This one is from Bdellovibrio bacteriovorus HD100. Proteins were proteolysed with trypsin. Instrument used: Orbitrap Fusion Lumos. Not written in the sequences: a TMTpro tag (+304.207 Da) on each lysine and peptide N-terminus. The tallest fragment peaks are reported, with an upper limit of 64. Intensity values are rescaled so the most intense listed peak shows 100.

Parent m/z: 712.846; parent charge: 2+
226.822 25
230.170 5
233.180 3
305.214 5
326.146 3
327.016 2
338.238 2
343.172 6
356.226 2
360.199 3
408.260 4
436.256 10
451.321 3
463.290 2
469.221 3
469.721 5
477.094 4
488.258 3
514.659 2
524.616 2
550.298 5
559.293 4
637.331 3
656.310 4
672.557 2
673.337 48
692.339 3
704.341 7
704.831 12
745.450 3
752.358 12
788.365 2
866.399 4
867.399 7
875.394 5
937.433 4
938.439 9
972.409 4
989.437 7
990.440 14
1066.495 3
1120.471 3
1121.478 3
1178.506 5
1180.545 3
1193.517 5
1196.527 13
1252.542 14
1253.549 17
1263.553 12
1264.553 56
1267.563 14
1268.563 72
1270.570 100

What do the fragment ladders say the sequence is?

In neutral form, the 2+ precursor at m/z 712.846 has a mass of 1423.677 Da.

Reading from the C-terminal end, the y series starts at water plus a proton (19.018):
y ion 360.199: +341.181 = unidentified residues
y ion 488.258: +128.059 = Q
y ion 559.293: +71.035 = A
y ion 673.337: +114.044 = N
y ion 788.365: +115.028 = D
y ion 875.394: +87.029 = S
y ion 989.437: +114.043 = N
From the last y ion to the whole peptide (MH+): 435.25 = M with the terminal +304.21

Starting from a proton (1.007), the b series reads from the N-terminus:
b1 436.256: +435.249 = M with the terminal +304.21
b2 550.298: +114.042 = N
b3 637.331: +87.033 = S
b4 752.358: +115.027 = D
b5 866.399: +114.041 = N
b6 937.433: +71.034 = A

From these steps alone: MNSDNAQ[341.181].

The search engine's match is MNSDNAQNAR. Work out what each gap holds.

NAR weighs 341.181, for the gap of 341.181.
Total: 1423.680 Da calculated, 1423.677 Da from the precursor.

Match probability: 0.99
Fragment matches:
360.199 → y3
488.258 → y4
559.293 → y5
673.337 → y6
788.365 → y7
875.394 → y8
989.437 → y9
436.256 → b1
550.298 → b2
637.331 → b3
752.358 → b4
866.399 → b5
937.433 → b6
343.172 → y3-NH3
656.310 → y6-NH3
972.409 → y9-NH3
408.260 → a1
704.341 → precursor-NH3²⁺
305.214 → cleaved tag